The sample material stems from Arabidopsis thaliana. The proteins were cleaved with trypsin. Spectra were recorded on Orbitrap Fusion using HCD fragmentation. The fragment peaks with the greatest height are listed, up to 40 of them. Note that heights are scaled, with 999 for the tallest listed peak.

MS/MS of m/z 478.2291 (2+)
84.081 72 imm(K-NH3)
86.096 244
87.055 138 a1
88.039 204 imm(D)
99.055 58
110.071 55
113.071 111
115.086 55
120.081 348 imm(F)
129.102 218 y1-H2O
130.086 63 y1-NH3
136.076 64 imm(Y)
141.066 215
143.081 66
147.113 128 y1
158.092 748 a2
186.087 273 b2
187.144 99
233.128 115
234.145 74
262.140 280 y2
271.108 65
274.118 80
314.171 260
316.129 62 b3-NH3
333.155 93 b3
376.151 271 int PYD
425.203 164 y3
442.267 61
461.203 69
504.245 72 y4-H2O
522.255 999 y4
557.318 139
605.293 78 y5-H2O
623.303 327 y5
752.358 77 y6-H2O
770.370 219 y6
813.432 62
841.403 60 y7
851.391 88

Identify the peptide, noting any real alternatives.
NAFTPYDK [99%]

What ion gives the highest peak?
The peak at m/z 522.255 is the ion y4, which here means the last 4 residues (PYDK), charge 1+.

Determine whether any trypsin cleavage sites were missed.
Missed cleavages: none.